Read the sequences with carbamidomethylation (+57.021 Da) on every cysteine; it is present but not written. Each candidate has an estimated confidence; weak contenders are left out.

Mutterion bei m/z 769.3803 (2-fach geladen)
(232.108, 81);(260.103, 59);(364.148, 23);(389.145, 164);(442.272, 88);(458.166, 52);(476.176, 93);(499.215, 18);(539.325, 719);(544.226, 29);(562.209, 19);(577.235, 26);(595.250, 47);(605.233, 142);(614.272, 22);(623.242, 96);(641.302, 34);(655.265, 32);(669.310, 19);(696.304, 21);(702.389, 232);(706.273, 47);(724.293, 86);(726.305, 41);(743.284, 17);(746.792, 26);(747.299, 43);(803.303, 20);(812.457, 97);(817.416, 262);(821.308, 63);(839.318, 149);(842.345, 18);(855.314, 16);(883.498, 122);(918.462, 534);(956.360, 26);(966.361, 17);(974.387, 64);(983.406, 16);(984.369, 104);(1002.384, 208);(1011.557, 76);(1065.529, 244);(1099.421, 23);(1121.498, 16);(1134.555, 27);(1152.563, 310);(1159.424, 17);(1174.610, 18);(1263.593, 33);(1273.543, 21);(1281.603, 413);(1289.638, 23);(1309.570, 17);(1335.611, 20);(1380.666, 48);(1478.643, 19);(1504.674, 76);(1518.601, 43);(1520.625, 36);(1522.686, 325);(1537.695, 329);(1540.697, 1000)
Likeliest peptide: TFDYQAGDVGIVPR, good
Theoretical neutral mass: 1536.7573 Da
Matched intensity: 6%
Backbone bonds with an ion: 5 of 13
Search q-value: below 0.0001
Protein: Cupin type-1 domain-containing protein (PDIGIT_LOCUS6683, A0A9W4XM70)
Position in protein: 361-374
Organism: Periconia digitata
Marked peaks:
812.457	y8
883.498	y9
1011.557	y10
1174.610	y11
1289.638	y12
364.148	b3
655.265	b5
726.305	b6

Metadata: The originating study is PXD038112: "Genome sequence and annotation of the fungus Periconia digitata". Sampled organism(s): Periconia digitata. Sample conditions: strain: Y3 (CNCM I-4278); material: mycelium. Protein digestion was performed with trypsin. Instrument = timsTOF Pro.